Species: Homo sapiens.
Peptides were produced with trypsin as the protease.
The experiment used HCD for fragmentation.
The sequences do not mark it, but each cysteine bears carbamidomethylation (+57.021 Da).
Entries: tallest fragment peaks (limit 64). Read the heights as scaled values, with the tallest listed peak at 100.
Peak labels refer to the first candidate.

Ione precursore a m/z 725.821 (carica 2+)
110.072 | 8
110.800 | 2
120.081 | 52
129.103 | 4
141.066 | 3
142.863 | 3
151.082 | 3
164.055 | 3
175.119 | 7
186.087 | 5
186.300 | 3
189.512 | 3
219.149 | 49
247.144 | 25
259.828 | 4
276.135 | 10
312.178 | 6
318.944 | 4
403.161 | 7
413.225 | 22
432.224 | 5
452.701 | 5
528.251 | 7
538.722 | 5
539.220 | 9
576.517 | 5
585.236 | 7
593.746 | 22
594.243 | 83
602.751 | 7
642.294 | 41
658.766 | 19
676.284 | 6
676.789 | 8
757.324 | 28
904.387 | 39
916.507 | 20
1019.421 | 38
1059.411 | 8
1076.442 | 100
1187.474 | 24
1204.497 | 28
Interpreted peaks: [(175.119, "y1"), (312.178, "y2"), (413.225, "y3"), (528.251, "y4"), (642.294, "y5"), (757.324, "y6"), (904.387, "y7"), (452.701, "y7^2"), (1019.421, "y8"), (1076.442, "y9"), (538.722, "y9^2"), (1204.497, "y10"), (602.751, "y10^2"), (676.284, "y11^2"), (247.144, "b2"), (432.224, "b4"), (1059.411, "y9-NH3"), (1187.474, "y10-NH3"), (593.746, "y10-H2O^2"), (594.243, "y10-NH3^2"), (219.149, "a2"), (186.087, "internal QG"), (276.135, "internal FQ"), (110.072, "imm. H"), (120.081, "imm. F"), (676.789, "y11^2+i")]
Candidates:
1) VFQGN[Deamidated]FDNDTHR: almost certain
Modified residues: deamidation on N5; Formula: C62H87N19O22; Calculated mass: 1449.6273 Da; Explained intensity: 87%; Neutral mass: 1449.627 Da; Order not fixed by the main ion series: none